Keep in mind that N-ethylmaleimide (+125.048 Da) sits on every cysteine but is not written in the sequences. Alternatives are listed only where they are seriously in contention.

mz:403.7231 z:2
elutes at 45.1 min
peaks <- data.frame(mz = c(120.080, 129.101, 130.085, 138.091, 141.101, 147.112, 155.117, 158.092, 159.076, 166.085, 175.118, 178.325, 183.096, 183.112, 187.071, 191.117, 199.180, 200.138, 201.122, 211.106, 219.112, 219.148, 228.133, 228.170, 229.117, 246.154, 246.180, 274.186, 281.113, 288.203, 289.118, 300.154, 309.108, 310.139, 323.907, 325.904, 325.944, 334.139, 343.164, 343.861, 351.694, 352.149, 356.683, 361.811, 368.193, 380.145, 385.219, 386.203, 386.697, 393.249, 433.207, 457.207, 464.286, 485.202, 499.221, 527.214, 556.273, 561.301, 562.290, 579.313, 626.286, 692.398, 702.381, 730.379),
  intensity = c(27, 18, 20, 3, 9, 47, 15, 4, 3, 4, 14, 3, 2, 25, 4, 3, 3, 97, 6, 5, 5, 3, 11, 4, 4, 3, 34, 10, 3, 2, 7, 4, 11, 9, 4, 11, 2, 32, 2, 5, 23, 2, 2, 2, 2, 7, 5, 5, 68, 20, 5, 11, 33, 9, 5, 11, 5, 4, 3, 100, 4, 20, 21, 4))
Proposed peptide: NLDAFVK
Estimated probability: 0.99
Other candidates: nothing close
Formula: C37H59N9O11
Precursor error: -2.2 ppm
Bond coverage: 6 of 6
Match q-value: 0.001
Measured neutral mass: 805.432 Da
Interpreted peaks: immonium F (120.08) | y(1)-H2O (129.10) | y(1)-NH3 (130.09) | y(1) (147.11) | DA-CO internal (159.08) | DA internal (187.07) | AF-CO internal (191.12) | a(2) (200.14) | LD-CO internal (201.12) | b(2)-NH3 (211.11) | AF internal (219.11) | b(2) (228.13) | y(2)-H2O (228.17) | LD internal (229.12) | y(2) (246.18) | LDA internal (300.15) | DAF internal (334.14) | b(3) (343.16) | y(3) (393.25) | DAFV internal (433.21) | y(4) (464.29) | y(5)-H2O (561.30) | y(5)-NH3 (562.29) | y(5) (579.31) | y(6) (692.40)

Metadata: The study's record names Yarrowia lipolytica and Rhodotorula toruloides. The sample: strain: IFO0880; material: cells; method: label-free data-dependent acquisition, Orbitrap Fusion Lumos. Protein cleavage by trypsin. Fragmentation | HCD.